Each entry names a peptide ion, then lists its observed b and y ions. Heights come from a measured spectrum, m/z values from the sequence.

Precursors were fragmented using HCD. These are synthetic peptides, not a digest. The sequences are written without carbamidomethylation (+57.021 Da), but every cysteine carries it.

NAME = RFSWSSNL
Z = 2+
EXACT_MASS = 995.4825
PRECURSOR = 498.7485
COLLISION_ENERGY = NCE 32
mz 132.102 intens 50 "y1", mz 246.145 intens 23 "y2", mz 289.148 intens 13 "b4^2+", mz 304.177 intens 14 "b2", mz 332.664 intens 3 "b5^2+"
mz 333.177 intens 4 "y3", mz 391.209 intens 42 "b3", mz 577.288 intens 82 "b4", mz 664.320 intens 86 "b5", mz 751.352 intens 74 "b6"
mz 865.395 intens 100 "b7"

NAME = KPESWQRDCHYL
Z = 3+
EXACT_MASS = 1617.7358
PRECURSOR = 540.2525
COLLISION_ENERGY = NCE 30
mz 132.102 intens 4 "y1", mz 226.155 intens 7 "b2", mz 295.165 intens 28 "y2", mz 355.198 intens 1 "b3", mz 432.224 intens 3 "y3"
mz 514.251 intens 6 "b8^2+", mz 589.264 intens 2 "y8^2+", mz 592.255 intens 6 "y4", mz 594.267 intens 6 "b9^2+", mz 632.780 intens 13 "y9^2+"
mz 662.796 intens 80 "b10^2+", mz 697.301 intens 16 "y10^2+", mz 744.328 intens 6 "b11^2+", mz 745.828 intens 100 "y11^2+", mz 1264.553 intens 2 "y9"

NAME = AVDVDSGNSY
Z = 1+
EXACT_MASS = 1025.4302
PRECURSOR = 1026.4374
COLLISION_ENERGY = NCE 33
mz 171.113 intens 21 "b2", mz 182.081 intens 2 "y1", mz 269.113 intens 8 "y2", mz 286.140 intens 100 "b3", mz 383.156 intens 8 "y3"
mz 385.208 intens 13 "b4", mz 440.178 intens 3 "y4", mz 500.235 intens 15 "b5", mz 527.210 intens 14 "y5", mz 587.267 intens 6 "b6"
mz 642.237 intens 7 "y6", mz 644.289 intens 4 "b7", mz 741.305 intens 5 "y7", mz 758.332 intens 4 "b8", mz 845.364 intens 6 "b9"

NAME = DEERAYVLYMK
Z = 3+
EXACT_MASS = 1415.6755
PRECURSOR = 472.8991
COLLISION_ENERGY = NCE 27
mz 147.113 intens 20 "y1", mz 221.112 intens 2 "y3^2+", mz 245.077 intens 16 "b2", mz 265.614 intens 5 "b4^2+", mz 277.654 intens 8 "y4^2+"
mz 278.153 intens 35 "y2", mz 301.132 intens 4 "b5^2+", mz 327.188 intens 3 "y5^2+", mz 382.664 intens 3 "b6^2+", mz 441.217 intens 50 "y3"
mz 522.289 intens 13 "y8^2+", mz 530.221 intens 6 "b4", mz 554.301 intens 80 "y4", mz 586.810 intens 100 "y9^2+", mz 601.258 intens 32 "b5"
mz 651.332 intens 15 "y10^2+", mz 653.369 intens 34 "y5", mz 764.321 intens 56 "b6", mz 816.432 intens 5 "y6", mz 863.389 intens 24 "b7"
mz 887.470 intens 1 "y7", mz 976.473 intens 2 "b8"

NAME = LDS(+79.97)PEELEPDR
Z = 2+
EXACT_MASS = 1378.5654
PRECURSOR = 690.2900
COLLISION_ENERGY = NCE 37
mz 175.119 intens 59 "y1", mz 229.118 intens 30 "b2", mz 387.199 intens 93 "y3", mz 396.117 intens 13 "b3", mz 492.735 intens 15 "y8^2+"
mz 516.241 intens 40 "y4", mz 629.325 intens 59 "y5", mz 758.368 intens 100 "y6", mz 887.411 intens 48 "y7", mz 984.463 intens 53 "y8"

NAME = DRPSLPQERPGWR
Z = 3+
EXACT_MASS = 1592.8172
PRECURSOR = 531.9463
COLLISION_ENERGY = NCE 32
mz 175.119 intens 13 "y1", mz 272.135 intens 20 "b2", mz 336.190 intens 7 "y5^2+", mz 513.267 intens 13 "y8^2+", mz 515.273 intens 20 "y4"
mz 540.283 intens 13 "b9^2+", mz 569.304 intens 27 "b5", mz 613.325 intens 7 "y10^2+", mz 661.852 intens 100 "y11^2+", mz 710.360 intens 13 "b12^2+"